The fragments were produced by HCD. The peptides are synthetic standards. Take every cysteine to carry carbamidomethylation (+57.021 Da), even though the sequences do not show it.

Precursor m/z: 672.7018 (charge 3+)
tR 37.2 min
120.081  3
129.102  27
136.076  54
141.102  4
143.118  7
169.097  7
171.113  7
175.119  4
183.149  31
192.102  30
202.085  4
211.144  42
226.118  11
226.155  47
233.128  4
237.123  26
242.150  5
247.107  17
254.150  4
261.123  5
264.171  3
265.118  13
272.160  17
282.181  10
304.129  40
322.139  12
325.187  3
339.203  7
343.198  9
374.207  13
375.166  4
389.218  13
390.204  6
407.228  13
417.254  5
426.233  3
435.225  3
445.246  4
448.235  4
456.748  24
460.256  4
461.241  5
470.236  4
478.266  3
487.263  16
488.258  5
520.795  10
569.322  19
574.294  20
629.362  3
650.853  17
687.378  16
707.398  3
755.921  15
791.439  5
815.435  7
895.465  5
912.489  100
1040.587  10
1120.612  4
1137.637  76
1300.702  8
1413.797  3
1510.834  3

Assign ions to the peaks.
175.119: y1
487.263: y5
574.294: y6
687.378: y7
815.435: y8
912.489: y9
456.748: y9^2
1040.587: y10
520.795: y10^2
1137.637: y11
569.322: y11^2
1300.702: y12
650.853: y12^2
707.398: y13^2
1510.834: y14
755.921: y14^2
791.439: y15^2
265.118: b2
322.139: b3
435.225: b4
470.236: y5-NH3
895.465: y9-NH3
448.235: y9-NH3^2
1120.612: y11-NH3
247.107: b2-H2O
304.129: b3-H2O
237.123: a2
407.228: a4
141.102: int(AP-CO)
143.118: int(GL-CO)
169.097: int(AP)
171.113: int(GL)
183.149: int(PL-CO)
211.144: int(PL)
226.118: int(PQ)
226.155: int(PK)
233.128: int(YP-CO)
242.150: int(QI)
254.150: int(TGL-H2O)
261.123: int(YP)
272.160: int(TGL)
282.181: int(LAP)
339.203: int(PQI)
343.198: int(TGLA)
374.207: int(PLY)
389.218: int(YPK)
426.233: int(PQIS)
445.246: int(APLY)
136.076: immonium Y

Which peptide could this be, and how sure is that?
YTGLAPLYPKPQISPASGR [firm]

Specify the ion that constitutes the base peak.
m/z 912.489 is assigned as y9, that is, the last 9 residues (PQISPASGR), charge 1+.

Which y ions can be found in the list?
y1, y5, y6, y7, y8, y9, y10, y11, y12, y13, y14 and y15.